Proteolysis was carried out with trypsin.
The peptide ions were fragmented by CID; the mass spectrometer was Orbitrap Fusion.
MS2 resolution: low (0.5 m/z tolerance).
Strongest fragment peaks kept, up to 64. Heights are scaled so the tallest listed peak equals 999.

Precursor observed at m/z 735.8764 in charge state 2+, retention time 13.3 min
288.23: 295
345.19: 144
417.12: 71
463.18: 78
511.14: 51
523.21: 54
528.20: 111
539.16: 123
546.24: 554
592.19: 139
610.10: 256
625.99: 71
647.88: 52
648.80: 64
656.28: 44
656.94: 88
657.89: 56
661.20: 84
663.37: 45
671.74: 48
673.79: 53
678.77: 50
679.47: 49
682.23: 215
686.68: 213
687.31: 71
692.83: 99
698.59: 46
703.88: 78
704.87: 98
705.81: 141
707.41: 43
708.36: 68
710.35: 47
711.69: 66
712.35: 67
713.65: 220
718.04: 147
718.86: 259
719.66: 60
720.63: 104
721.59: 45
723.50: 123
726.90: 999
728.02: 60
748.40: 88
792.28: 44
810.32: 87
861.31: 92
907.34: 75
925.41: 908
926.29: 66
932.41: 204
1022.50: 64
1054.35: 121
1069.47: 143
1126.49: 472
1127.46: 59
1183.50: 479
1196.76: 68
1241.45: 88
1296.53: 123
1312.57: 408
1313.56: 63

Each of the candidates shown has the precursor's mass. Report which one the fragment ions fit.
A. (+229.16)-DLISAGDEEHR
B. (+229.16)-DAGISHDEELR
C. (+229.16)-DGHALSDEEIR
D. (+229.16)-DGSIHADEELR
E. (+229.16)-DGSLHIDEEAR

Answer C: (+229.16)-DGHALSDEEIR. How many b and y ions does each candidate match? 4 for A, 16 for B, 22 for C, 16 for D and 5 for E.

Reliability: very high
Fragment assignments: 726.90 [prec-H2O^2], 925.41 [b7], 546.24 [y4], 1183.50 [b9], 1126.49 [y10], 288.23 [y2], 932.41 [y8], 345.19 [b1], 1069.47 [y9], 592.19 [b4-H2O or b9^2], 723.50 [b5], 1296.53 [b10], 539.16 [b3], 1054.35 [b8], 528.20 [y4-H2O], 861.31 [y7], 748.40 [y6], 810.32 [b6], 661.20 [y5], 907.34 [b7-H2O], 417.12 [y3], 926.29 [b7 iso1], 648.80 [b10^2], 1127.46 [y10 iso1], 511.14 [a3], 792.28 [b6-H2O]